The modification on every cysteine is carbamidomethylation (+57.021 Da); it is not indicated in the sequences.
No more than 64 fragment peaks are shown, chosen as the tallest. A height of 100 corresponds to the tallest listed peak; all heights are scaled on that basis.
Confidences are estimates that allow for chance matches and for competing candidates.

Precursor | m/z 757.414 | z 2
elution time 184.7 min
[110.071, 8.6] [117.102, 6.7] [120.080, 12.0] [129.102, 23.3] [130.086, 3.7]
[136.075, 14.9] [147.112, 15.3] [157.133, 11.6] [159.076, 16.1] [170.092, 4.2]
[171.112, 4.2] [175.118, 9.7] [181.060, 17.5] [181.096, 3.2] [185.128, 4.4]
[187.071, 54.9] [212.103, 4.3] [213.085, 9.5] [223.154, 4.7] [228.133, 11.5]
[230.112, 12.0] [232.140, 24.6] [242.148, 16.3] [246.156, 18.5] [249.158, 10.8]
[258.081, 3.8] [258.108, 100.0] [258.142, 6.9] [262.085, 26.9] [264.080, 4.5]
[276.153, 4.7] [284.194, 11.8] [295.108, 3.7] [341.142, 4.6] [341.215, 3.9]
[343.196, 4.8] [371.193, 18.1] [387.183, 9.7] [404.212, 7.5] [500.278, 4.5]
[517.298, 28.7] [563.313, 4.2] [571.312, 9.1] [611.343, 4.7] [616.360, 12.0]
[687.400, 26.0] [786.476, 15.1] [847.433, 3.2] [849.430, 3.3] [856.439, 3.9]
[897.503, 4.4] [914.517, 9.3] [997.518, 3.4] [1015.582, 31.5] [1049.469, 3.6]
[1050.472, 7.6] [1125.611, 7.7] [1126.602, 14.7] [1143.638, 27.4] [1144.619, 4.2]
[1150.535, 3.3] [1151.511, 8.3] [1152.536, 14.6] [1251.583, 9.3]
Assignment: DAAIQTQVAVLQEK [very high]
Calculated monoisotopic mass: 1512.8148 Da | From protein: Dynein heavy chain, cytosolic (TRIADDRAFT_24890, B3RXD8) | Protein positions: 1237-1250
Annotation: 147.112: y1, 276.153: y2, 404.212: y3, 517.298: y4, 616.360: y5, 687.400: y6, 786.476: y7, 914.517: y8, 1015.582: y9, 1143.638: y10, 187.071: b2, 258.108: b3, 371.193: b4, 997.518: b10, 129.102: y1-H2O, 130.086: y1-NH3, 258.142: y2-H2O, 387.183: y3-NH3, 500.278: y4-NH3, 897.503: y8-NH3, 1125.611: y10-H2O, 1126.602: y10-NH3, 563.313: y10-H2O^2+, 159.076: a2, 230.112: a3, 343.196: a4, 157.133: internal AI-CO, 171.112: internal VA, 185.128: internal AI, 228.133: internal QV, 242.148: internal IQ, 284.194: internal AVL, 341.215: internal VLQ

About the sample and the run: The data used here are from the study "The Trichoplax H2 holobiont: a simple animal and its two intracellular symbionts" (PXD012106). Taxon: Trichoplax sp. H2. Experimental condition: material: whole animals. Proteolytic enzyme: trypsin. Instrument: Q Exactive; fragmentation: HCD.